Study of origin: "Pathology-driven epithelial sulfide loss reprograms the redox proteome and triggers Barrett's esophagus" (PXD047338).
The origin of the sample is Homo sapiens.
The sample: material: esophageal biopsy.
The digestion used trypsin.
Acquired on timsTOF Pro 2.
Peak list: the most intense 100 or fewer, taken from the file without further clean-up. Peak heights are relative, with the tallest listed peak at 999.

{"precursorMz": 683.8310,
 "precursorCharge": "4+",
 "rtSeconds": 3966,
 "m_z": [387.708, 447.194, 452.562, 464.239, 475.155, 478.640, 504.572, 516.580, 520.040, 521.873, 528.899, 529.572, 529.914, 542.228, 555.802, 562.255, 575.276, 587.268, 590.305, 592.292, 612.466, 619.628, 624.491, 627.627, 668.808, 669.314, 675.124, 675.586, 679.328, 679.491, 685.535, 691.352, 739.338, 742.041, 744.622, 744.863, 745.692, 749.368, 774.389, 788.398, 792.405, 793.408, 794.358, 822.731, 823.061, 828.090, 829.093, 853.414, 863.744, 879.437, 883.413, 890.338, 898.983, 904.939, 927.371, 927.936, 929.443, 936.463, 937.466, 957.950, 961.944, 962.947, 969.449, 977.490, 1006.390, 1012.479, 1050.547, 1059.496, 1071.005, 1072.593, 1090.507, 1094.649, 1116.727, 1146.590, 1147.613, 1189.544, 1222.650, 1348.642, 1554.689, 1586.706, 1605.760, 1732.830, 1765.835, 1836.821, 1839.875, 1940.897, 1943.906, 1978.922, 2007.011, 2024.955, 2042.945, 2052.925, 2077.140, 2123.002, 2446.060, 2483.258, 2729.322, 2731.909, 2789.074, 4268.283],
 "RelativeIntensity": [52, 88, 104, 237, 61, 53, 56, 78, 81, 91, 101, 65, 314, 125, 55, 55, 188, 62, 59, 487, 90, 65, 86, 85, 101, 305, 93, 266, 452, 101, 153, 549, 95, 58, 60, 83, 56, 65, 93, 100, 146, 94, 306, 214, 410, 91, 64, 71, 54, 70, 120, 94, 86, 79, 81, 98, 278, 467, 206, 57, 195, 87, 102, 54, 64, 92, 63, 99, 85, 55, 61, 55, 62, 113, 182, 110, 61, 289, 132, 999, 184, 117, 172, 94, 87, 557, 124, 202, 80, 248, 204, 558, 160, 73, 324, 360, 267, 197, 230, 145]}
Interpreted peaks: 464.239 y4, 592.292 y5 +Q, 691.352 y6 +V, 792.405 y7 +T, 879.437 y8 +S, 936.463 y9 +G, 1146.590 y11 +PL, 929.443 y18 2+, 828.090 y23 3+, 1586.706 b14, 529.572 b14 3+, 1940.897 b18, 1071.005 b20 2+ +TV, 575.276 y5-NH3, 774.389 y7-H2O, 387.708 y7-H2O 2+, 1839.875 y18-H2O, 977.490 y19-NH3 2+, 1836.821 b17-NH3, 961.944 b18-H2O 2+, 2024.955 b19-NH3, 1012.479 b19-H2O 2+, 2123.002 b20-H2O, 679.328 prec-H2O 4+, 793.408 y7 isotope, 937.466 y9 isotope
ID: SYLM[Oxidation]NHLAGQNHGFPLGSTVQSETK
Confidence in the match: 0.90
PTMs: oxidation on M4; Calculated mass: 2731.3024 Da; Mass error: -2.7 ppm; Explained intensity: 38%; Bonds covered: 9 of 24; Protein: Guanylate-binding protein 6 (GBP6, Q6ZN66)